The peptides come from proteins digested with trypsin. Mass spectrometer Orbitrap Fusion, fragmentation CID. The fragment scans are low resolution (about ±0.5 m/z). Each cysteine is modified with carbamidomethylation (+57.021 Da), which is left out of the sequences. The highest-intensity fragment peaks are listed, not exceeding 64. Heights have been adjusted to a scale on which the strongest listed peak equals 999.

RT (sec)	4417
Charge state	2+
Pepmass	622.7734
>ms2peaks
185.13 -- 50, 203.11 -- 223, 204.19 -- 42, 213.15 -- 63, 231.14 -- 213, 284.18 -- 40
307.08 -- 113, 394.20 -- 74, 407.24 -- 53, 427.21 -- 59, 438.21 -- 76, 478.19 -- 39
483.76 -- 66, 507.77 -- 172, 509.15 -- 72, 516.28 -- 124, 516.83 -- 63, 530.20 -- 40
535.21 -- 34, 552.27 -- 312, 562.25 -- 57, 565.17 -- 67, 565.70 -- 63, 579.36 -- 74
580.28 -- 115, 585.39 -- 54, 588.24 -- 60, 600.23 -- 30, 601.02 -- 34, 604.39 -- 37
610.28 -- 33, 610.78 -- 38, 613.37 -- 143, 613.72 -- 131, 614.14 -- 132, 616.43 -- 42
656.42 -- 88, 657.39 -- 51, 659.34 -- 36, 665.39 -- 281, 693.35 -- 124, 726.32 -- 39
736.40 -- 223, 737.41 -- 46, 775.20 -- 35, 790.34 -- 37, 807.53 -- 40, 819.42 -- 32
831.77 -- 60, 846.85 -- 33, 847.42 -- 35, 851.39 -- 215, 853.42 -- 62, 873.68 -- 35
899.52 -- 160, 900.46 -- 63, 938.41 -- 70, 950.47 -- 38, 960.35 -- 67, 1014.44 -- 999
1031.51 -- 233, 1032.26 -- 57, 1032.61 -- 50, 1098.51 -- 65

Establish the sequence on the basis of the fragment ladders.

The precursor ion (m/z 622.7734, charge 2+) has a neutral mass of 1243.532 Da.

The y series is read from the C-terminus and starts from water plus a proton (19.018):
y2 307.08: +288.06 = possibly C(+57.02) + K/Q
y3 438.21: +131.13 = M
y4 552.27: +114.06 = N
y5 665.39: +113.12 = L/I
y6 736.40: +71.01 = A
y7 851.39: +114.99 = D
y8 1014.44: +163.05 = Y
Last y ion to whole peptide (MH+): 230.10 = possibly D + D, or E + T, or M + V

With a proton (1.007) as the starting point, the b ladder from the N-terminus reads:
b2 231.14: +230.13 = possibly D + D, or E + T, or M + V
b3 394.20: +163.06 = Y
b4 509.15: +114.95 = D
b5 580.28: +71.13 = A
b6 693.35: +113.07 = L/I
b7 807.53: +114.18 = N
b8 938.41: +130.88 = M
b9 1098.51: +160.10 = C(+57.02)
What is left from the last b ion to MH+ less water: 128.02 = K/Q

Putting the steps together: {230.13}YDALNMC(K/Q). This is not a full sequence. I and L are not distinguished.

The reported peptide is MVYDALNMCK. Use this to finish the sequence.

Gap 230.13 -> MV (230.109)
Total: 1243.540 Da calculated, 1243.532 Da from the precursor.

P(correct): 0.99
Peak annotations: {"307.08": "y2", "438.21": "y3", "552.27": "y4", "665.39": "y5", "736.40": "y6", "851.39": "y7", "1014.44": "y8", "507.77": "y8^2", "231.14": "b2", "394.20": "b3", "509.15": "b4", "580.28": "b5", "693.35": "b6", "807.53": "b7", "938.41": "b8", "1098.51": "b9", "535.21": "y4-17", "213.15": "b2-18", "562.25": "b5-18", "790.34": "b7-17", "203.11": "a2", "613.72": "precursor-18^2", "737.41": "y6+i"}